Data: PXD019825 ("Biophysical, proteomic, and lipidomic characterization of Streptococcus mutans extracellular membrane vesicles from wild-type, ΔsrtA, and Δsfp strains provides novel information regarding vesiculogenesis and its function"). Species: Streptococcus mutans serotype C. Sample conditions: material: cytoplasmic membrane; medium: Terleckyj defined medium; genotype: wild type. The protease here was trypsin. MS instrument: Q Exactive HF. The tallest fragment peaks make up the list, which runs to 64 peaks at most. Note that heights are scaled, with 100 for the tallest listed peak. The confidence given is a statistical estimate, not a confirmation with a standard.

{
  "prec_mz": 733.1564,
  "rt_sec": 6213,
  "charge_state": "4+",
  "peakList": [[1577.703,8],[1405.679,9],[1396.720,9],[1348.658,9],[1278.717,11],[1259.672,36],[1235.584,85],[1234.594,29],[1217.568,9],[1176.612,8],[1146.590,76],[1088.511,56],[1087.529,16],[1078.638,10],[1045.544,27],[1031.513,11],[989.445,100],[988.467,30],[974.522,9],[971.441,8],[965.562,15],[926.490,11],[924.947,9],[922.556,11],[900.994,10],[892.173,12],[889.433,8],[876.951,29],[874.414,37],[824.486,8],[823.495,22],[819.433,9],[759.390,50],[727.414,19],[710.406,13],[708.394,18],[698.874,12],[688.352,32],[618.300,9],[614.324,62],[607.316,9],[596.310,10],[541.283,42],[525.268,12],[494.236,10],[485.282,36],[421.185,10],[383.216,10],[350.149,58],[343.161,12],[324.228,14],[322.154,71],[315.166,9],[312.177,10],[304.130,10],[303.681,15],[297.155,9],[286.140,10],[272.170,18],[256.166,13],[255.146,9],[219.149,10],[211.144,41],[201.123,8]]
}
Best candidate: AALPLIKEELVN(deam)GIAHITGGGFIENVPR 90%
Modified residues: deamidation on N12; Elemental formula: C133H217N35O39; Monoisotopic mass: 2928.6073 Da; Precursor mass error: -3.7 ppm; Cleavages seen: 13 of 27; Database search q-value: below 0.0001
What each peak is: {"y2-NH3": 255.146, "b3": 256.166, "y2": 272.170, "int N(deam)GI": 286.140, "int LPL": 324.228, "int ENV": 343.161, "y4": 485.282, "y5-H2O": 596.310, "y5": 614.324, "y13(2+)": 698.874, "int PLIKEE": 710.406, "y6": 727.414, "y16(2+)": 819.433, "y17(2+)": 876.951, "y18(2+)": 926.490, "b9": 965.562, "y19-NH3(2+)": 974.522, "y10": 1045.544, "b10": 1078.638, "y11": 1146.590, "y12": 1259.672, "y13": 1396.720}